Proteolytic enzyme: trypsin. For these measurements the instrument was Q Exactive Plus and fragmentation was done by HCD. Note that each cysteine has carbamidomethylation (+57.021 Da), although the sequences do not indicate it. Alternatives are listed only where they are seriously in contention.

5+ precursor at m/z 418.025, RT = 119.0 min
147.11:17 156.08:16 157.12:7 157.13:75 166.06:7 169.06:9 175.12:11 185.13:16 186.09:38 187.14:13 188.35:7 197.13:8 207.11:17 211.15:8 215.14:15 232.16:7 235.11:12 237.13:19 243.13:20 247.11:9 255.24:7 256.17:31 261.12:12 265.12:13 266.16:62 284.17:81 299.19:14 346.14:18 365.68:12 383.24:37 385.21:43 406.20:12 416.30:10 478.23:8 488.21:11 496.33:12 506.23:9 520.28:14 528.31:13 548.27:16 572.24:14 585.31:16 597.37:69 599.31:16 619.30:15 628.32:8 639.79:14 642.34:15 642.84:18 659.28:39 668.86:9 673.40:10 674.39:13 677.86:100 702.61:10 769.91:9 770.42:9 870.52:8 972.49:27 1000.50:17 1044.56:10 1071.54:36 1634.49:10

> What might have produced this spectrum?
AAIEYAIANDRDSVTLVHK - 99%

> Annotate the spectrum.
y(1) +K = 147.11, y(2) +H = 284.17, y(3) +V = 383.24, y(4) +L = 496.33, y(5) +T = 597.37, y(5)(2+) = 299.19, y(10)(2+) = 585.31, y(11)(2+) +N = 642.34, y(12)(2+) +A = 677.86, y(14)(2+) +AI = 769.91, b(3) +AAI = 256.17, b(4) +E = 385.21, b(5) +Y = 548.27, b(6) +A = 619.30, y(2)-H2O = 266.16, y(12)-H2O(2+) = 668.86, a(5) = 520.28, int. IEY = 406.20, y(11)(2+)+i = 642.84

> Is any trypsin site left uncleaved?
Yes; the enzyme missed 1, after R11.

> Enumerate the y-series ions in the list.
y1, y2, y3, y4, y5, y10, y11, y12 and y14.

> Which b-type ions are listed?
b3, b4, b5 and b6.

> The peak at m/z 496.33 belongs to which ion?
Ion: y(4). m/z: 496.33. Corresponds to the last 4 residues (LVHK), charge 1+.